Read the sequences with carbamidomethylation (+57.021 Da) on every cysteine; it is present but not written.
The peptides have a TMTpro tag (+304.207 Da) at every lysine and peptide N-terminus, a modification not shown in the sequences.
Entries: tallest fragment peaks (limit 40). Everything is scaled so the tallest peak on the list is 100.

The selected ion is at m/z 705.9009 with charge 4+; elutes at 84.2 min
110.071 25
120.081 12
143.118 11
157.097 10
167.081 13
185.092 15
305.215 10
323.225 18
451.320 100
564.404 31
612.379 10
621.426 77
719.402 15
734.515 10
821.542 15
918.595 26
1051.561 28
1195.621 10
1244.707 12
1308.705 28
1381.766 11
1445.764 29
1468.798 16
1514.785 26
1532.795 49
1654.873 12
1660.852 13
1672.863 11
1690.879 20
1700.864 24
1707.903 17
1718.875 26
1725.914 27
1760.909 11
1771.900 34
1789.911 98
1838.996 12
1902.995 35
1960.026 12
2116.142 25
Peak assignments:
110.071	imm(H)
157.097	int. PS-CO
167.081	int. PS-H2O
185.092	int. PS
305.215	whole tag
451.320	y1
564.404	y2
621.426	y3
734.515	y4
821.542	y5
918.595	y6
1195.621	b8
1244.707	b9-CH4SO
1308.705	b9
1381.766	b10-CH4SO
1445.764	b10
1468.798	b11-CH4SO
1514.785	b11-H2O
1532.795	b11
1654.873	b12-CH4SO
1690.879	a12
1700.864	b12-H2O
1718.875	b12
1725.914	b13-CH4SO
1771.900	b13-H2O
1789.911	b13
1838.996	b14-CH4SO
1902.995	b14
Top hit: M(+15.99)LISSEDVLHSWAIPSLGLK
Reliability: confident, 99%
Modifications: oxidation on M1
Molecular formula: C116[13C]14H212N26[15N]4O36S
Monoisotopic mass: 2819.5752 Da
Mass error: -0.3 ppm
Bonds covered: 12 of 19
From protein: Cytochrome c oxidase subunit 2 (Mt-co2, Q5UAJ6)
Residues: 152-171
Residues whose order the peaks leave open: M1-V8

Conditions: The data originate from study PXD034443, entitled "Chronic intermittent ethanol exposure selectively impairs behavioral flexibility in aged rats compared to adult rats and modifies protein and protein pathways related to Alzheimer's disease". The sample was taken from Rattus norvegicus. Recorded for this sample: material: hippocampus; time: young adult (8 weeks old at start); tmt mix: ethanol gavage and water gavage rats; fraction: 14. The digestion used trypsin. Note that the instrument was Q Exactive HF.